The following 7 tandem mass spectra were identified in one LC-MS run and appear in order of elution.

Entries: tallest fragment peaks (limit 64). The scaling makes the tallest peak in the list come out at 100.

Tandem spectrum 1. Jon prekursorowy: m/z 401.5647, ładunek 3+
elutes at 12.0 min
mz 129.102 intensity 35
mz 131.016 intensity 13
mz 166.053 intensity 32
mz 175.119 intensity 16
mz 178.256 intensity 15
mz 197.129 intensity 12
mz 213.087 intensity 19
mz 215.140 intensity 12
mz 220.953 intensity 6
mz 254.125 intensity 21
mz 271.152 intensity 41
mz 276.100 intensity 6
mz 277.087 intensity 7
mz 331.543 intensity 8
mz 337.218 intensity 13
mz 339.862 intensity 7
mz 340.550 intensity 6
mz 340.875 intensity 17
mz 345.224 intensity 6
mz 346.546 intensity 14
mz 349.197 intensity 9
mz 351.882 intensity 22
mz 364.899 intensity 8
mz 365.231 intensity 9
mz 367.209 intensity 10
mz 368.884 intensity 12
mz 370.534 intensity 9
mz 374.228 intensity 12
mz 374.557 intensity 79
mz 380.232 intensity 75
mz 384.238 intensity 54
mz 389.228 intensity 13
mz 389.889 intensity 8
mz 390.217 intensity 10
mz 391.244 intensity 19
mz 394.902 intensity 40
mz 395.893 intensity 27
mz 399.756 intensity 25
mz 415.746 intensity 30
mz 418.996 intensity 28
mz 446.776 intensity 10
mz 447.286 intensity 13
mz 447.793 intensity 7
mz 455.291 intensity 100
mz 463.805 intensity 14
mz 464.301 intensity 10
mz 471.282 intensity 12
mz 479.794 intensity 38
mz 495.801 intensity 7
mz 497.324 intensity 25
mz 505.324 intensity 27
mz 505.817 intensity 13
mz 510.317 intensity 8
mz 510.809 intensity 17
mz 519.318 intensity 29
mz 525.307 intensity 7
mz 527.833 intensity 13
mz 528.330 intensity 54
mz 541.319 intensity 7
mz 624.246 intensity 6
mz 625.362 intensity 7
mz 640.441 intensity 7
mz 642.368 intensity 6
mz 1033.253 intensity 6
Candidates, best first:
#1 NRLLQRKQM(ox) - 0.99
Modifications: oxidation on M9 | Calculated mass: 1201.6714 Da
Peaks accounted for:
166.053	y1
254.125	b2-NH3
271.152	b2
276.100	y2-H2O
277.087	y2-NH3
367.209	b3-NH3
380.232	parent-CH4SO+++
384.238	b3
391.244	b6++
395.893	parent-NH3+++
446.776	b7-NH3++
455.291	b7++
497.324	b4
510.317	b8-H2O++
510.809	b8-NH3++
519.318	b8++
541.319	int(QRKQ)
642.368	y5-CH4SO

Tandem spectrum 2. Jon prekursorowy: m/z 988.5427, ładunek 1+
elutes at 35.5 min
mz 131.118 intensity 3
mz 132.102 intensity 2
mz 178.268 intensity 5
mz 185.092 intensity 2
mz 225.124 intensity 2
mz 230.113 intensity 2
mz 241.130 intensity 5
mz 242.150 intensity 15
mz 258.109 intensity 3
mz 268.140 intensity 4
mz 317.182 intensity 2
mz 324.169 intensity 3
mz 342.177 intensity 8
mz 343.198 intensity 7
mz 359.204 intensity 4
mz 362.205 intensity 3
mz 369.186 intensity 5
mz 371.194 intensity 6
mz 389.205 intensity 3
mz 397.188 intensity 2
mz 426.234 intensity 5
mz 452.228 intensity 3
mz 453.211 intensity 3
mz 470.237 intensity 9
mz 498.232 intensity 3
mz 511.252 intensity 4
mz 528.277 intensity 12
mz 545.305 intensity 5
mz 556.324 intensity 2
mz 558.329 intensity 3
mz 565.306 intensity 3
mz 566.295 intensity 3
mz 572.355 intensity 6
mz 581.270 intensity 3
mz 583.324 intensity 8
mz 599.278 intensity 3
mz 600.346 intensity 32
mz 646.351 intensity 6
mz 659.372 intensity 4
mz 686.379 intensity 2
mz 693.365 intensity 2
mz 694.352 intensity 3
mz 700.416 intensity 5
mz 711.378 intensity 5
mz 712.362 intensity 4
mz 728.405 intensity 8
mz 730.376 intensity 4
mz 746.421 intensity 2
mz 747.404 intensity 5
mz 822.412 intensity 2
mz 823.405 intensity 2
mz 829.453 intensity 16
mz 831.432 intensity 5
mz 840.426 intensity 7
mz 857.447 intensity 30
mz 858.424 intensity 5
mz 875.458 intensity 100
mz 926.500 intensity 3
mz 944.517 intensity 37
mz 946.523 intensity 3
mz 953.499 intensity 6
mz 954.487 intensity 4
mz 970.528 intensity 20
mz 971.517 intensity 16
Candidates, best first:
#1 LQTTRQEL - 0.99
Modifications: none | Calculated mass: 987.5349 Da
Peaks accounted for:
132.102	y1
230.113	int(QT)
242.150	b2
258.109	int(QE)
343.198	b3
359.204	int(TTR)
371.194	y3-H2O
389.205	y3
426.234	b4-H2O
528.277	y4-NH3
545.305	y4
572.355	a5
583.324	b5-NH3
600.346	b5
646.351	y5
711.378	b6-NH3
728.405	b6
730.376	y6-NH3
747.404	y6
829.453	a7
840.426	b7-NH3
857.447	b7
858.424	y7-NH3
875.458	y7
970.528	parent-H2O
971.517	parent-NH3

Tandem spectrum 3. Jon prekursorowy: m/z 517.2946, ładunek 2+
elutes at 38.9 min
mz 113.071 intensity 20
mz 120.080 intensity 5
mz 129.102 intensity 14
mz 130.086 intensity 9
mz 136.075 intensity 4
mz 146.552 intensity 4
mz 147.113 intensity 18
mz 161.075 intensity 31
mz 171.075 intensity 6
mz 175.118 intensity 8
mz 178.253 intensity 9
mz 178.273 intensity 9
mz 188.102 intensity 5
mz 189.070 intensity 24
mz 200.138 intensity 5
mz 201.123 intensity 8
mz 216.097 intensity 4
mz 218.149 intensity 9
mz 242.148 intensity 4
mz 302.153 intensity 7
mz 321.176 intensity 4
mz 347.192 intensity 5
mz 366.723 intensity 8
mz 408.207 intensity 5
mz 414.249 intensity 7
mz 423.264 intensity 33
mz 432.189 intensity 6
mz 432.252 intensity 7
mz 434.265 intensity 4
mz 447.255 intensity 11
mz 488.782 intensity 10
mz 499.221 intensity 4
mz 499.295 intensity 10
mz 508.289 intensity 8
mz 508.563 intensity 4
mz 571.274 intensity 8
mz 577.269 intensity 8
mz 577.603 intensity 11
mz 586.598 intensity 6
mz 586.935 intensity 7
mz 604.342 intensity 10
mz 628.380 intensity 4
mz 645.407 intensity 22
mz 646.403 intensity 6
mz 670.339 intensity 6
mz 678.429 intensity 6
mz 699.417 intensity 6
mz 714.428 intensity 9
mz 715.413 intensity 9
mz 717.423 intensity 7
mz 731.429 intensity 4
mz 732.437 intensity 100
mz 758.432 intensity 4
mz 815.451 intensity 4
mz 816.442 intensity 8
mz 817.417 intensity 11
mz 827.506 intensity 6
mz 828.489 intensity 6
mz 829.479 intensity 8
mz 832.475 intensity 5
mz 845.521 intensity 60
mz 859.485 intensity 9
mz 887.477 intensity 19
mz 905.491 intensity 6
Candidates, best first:
#1 GMISGRLTAK - 0.99
Modifications: none | Calculated mass: 1032.5750 Da
Peaks accounted for:
129.102	y1-H2O
130.086	y1-NH3
147.113	y1
161.075	a2
189.070	b2
200.138	y2-H2O
201.123	y2-NH3
218.149	y2
302.153	b3
366.723	y7++
414.249	int(ISGR)
423.264	y8++
488.782	y9++
508.289	parent-H2O++
628.380	y6-NH3
645.407	y6
714.428	y7-H2O
715.413	y7-NH3
732.437	y7
816.442	b8
827.506	y8-H2O
828.489	y8-NH3
845.521	y8
859.485	a9
887.477	b9

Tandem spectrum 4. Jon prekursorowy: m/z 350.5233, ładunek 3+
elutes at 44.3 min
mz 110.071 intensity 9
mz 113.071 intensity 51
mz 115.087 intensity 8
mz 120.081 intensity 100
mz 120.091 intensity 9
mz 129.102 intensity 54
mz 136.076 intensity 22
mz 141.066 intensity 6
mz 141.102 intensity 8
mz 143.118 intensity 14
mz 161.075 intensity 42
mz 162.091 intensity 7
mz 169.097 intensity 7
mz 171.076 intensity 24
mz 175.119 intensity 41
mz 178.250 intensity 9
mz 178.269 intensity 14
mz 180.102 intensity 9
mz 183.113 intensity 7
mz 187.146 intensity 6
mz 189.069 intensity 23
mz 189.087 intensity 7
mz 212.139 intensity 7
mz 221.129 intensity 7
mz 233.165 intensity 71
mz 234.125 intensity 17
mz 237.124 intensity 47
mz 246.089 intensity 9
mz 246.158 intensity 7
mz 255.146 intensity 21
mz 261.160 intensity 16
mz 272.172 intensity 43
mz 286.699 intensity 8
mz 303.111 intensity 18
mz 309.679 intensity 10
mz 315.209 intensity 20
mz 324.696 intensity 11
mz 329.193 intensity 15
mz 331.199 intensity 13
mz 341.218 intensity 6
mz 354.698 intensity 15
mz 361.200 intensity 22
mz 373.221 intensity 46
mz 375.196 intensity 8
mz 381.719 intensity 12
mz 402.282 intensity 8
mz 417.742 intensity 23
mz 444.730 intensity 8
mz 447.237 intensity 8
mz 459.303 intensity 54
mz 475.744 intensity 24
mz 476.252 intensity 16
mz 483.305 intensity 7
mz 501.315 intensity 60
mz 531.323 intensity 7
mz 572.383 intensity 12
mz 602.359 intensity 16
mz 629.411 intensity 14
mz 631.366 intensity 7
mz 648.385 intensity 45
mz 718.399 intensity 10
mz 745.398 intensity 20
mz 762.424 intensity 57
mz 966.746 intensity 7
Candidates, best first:
#1 VGMNFKTPR - 0.99
Modifications: none | Calculated mass: 1048.5488 Da
Peaks accounted for:
120.081	immonium F
129.102	a2
161.075	int(GM-CO)
175.119	y1
189.069	int(GM)
246.089	int(MN)
255.146	y2-NH3
272.172	y2
303.111	int(GMN)
324.696	y5++
373.221	y3
381.719	y6++
447.237	y7++
475.744	y8++
483.305	y4-H2O
501.315	y4
648.385	y5
745.398	y6-NH3
762.424	y6

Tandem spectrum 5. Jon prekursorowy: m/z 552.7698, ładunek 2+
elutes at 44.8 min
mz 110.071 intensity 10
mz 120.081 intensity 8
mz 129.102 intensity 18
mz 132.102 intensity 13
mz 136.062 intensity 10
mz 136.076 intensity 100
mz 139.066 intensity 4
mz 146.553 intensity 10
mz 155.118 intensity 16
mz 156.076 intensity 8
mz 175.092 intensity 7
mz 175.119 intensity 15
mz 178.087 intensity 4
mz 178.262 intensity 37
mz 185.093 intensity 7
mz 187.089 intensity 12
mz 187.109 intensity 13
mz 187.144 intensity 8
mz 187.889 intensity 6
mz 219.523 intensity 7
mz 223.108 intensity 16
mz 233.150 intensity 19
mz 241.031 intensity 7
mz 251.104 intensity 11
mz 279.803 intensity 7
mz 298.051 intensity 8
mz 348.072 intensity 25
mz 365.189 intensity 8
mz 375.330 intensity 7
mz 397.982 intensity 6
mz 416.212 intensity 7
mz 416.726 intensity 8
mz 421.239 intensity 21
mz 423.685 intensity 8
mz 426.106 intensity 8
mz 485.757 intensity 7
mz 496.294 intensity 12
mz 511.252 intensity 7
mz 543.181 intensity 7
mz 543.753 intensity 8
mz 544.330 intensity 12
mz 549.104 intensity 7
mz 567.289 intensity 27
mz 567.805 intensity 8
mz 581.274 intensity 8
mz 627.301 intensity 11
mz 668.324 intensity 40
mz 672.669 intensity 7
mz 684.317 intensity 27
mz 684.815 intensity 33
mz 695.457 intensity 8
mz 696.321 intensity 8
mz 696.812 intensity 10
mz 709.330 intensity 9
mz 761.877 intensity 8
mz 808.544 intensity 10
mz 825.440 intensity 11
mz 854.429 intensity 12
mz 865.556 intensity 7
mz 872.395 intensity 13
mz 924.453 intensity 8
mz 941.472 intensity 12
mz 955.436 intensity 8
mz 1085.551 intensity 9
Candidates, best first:
#1 YSNLHEQTL - 0.98
Modifications: none | Calculated mass: 1103.5247 Da
Peaks accounted for:
110.071	immonium H
132.102	y1
136.076	immonium Y
223.108	a2
233.150	y2
251.104	b2
627.301	y5
854.429	y7
872.395	b7
924.453	y8-NH3
941.472	y8
955.436	b8-H2O

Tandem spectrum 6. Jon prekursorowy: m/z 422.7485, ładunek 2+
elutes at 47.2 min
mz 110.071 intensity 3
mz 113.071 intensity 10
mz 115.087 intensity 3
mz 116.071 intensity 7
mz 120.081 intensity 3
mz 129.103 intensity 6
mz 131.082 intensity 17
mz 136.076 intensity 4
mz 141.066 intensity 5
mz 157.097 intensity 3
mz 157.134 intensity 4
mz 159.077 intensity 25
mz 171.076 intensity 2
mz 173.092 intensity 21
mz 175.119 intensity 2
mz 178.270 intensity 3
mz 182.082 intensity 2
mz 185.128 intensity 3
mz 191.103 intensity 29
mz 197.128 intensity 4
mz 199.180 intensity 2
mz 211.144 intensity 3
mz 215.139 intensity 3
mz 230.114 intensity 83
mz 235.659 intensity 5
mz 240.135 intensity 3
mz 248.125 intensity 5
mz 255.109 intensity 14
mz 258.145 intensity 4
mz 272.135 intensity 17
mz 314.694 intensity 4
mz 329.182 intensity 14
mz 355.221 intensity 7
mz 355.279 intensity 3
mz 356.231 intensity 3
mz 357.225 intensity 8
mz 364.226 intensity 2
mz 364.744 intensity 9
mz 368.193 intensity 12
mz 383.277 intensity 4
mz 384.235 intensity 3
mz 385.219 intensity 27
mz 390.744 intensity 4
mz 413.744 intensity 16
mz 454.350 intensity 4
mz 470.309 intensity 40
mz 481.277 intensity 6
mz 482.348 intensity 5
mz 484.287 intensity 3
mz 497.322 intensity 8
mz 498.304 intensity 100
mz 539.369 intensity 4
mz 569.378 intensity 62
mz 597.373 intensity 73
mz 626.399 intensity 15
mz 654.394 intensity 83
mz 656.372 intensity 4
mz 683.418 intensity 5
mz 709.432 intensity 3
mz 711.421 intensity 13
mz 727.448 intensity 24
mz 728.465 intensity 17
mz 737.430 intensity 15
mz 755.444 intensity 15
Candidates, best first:
#1 DRLIVGTA - 0.99
Modifications: none | Calculated mass: 843.4814 Da
Peaks accounted for:
129.103	int(VG-CO)
131.082	int(GT-CO)
141.066	int(GT-H2O)
157.097	int(VG)
159.077	int(GT)
173.092	y2-H2O
191.103	y2
230.114	y3-H2O
240.135	int(VGT-H2O)
248.125	y3
255.109	b2-NH3
258.145	int(VGT)
272.135	b2
329.182	y4-H2O
356.231	y7-H2O++
357.225	a3
368.193	b3-NH3
383.277	int(RLI)
385.219	b3
413.744	parent-H2O++
470.309	a4
481.277	b4-NH3
482.348	int(RLIV)
498.304	b4
569.378	a5
597.373	b5
626.399	a6
654.394	b6
727.448	a7
737.430	b7-H2O
755.444	b7

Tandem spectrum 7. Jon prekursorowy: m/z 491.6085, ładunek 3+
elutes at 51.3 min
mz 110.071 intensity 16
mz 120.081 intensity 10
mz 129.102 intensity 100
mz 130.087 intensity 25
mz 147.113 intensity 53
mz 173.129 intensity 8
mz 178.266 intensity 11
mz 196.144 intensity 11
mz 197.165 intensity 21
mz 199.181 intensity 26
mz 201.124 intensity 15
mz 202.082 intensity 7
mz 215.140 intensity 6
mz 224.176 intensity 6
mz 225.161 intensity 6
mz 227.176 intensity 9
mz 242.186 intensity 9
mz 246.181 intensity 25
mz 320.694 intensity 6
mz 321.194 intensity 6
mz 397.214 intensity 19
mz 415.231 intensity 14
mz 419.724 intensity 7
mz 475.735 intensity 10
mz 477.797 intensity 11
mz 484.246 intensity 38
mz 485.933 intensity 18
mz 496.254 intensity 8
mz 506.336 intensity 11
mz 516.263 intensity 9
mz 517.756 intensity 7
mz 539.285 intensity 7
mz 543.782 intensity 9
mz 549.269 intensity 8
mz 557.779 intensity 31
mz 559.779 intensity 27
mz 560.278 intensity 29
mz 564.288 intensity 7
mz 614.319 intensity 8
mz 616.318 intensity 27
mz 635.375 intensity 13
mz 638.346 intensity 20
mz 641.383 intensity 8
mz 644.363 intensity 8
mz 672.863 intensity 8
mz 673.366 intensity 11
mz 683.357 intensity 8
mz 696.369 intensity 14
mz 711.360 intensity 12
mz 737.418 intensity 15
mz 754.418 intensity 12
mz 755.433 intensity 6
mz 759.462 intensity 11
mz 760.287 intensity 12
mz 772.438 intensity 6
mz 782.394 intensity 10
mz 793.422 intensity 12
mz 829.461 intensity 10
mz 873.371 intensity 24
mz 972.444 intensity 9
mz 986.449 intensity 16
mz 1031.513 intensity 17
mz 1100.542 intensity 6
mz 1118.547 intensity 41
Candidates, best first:
#1 KLISSDGHEFIVK - 0.99
Modifications: none | Calculated mass: 1471.8035 Da
Peaks accounted for:
110.071	immonium H
120.081	immonium F
129.102	y1-H2O
130.087	y1-NH3
147.113	y1
173.129	int(IS-CO)
199.181	int(LI-CO)
201.124	int(IS)
224.176	b2-H2O
225.161	b2-NH3
227.176	int(LI)
242.186	b2
246.181	y2
415.231	y7++
419.724	b8++
475.735	b9-NH3++
484.246	b9++
485.933	parent-NH3+++
506.336	y4
516.263	y9++
549.269	b10-NH3++
557.779	b10++
559.779	y10++
560.278	y10++ isotope
614.319	b11++
616.318	y11++
635.375	y5
644.363	b6
672.863	y12++
673.366	y12++ isotope
754.418	y6-H2O
772.438	y6
829.461	y7
1031.513	y9
1100.542	y10-H2O
1118.547	y10

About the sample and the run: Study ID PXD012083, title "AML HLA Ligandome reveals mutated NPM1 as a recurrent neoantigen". Derived from Homo sapiens. Sample details: clinical group: acute myeloid leukemia; extract: HLA-bound peptides (immunoprecipitation). Undigested sample; no protease applied. Fragmentation technique: HCD.